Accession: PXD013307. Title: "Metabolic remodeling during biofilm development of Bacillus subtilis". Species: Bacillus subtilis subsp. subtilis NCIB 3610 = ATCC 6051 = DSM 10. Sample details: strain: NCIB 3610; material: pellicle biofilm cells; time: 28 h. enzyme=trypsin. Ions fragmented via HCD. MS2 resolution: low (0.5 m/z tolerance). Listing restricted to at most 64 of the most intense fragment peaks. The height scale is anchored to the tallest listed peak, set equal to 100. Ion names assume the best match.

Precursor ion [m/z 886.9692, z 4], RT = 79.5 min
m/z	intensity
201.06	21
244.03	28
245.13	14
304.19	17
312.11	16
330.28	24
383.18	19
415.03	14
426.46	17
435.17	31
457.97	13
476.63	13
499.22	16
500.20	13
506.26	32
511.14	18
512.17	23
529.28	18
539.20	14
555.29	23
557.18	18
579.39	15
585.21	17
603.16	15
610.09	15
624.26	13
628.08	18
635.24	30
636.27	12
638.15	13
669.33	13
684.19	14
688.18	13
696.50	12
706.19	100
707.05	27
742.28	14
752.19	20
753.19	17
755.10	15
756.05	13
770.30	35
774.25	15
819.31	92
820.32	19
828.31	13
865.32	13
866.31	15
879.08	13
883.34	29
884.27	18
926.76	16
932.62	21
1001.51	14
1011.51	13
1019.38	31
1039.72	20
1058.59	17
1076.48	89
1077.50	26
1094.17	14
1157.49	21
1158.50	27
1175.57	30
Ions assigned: 244.03 is y2 | 499.22 is y5-H2O | 555.29 is b5 | 579.39 is y11++ | 624.26 is b6-H2O | 1157.49 is y11
What it could be: {"LVENVSLPVFAVSLGAVESILSYPATM(+15.99)SHAAMPK": 0.40, "LVENVSLPVFAVSLGAVESILSYPATMSHAAM(+15.99)PK": 0.20, "none of these": 0.40}
These differ only in where the modification sits.
Neutral mass: 3543.848 Da